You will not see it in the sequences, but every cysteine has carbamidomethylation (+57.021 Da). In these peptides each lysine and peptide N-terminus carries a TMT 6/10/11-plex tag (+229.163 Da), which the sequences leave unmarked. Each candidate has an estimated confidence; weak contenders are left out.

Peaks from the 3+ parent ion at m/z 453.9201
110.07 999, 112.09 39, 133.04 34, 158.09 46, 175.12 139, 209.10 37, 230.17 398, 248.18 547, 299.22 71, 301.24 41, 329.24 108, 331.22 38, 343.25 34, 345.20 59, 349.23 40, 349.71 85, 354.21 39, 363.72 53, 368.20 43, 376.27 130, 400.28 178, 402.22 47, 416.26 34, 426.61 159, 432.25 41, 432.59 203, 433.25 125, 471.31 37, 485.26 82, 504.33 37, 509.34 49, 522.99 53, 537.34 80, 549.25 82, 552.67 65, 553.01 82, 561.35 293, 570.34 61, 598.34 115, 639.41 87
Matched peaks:
- imm H, 110.07
- cleaved tag, 230.17
- b1, 345.20
- y4^2, 349.71
- y1, 376.27
- b2, 402.22
- parent-CH4SO^3, 432.59
- b3-CH4SO, 485.26
- y2, 504.33
- b3, 549.25
- y3, 561.35
- b4-CH4SO, 598.34
Ranking: {"N(+0.98)GM(+15.99)LHGQK": 0.99}
Modifications: deamidation on N1 and oxidation on M3
Molecular formula: C52[13C]8H100N14[15N]2O17S
Theoretical neutral mass: 1358.7382 Da
Backbone bonds with an ion: 7 of 7
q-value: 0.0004
Protein: Beta-2-glycoprotein 1 (APOH, P17690)
Protein positions: 288-295
Taxon: Bos taurus

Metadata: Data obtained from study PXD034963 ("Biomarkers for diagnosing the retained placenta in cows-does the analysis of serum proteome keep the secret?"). The sample was taken from Bos taurus. Sample conditions: material: serum; time: 12-24 h after calving; mixed groups: retained placenta and physiologic puerperium samples plus pooled internal standard. The protein sample was treated with trypsin for digestion. MS/MS acquired on Q Exactive.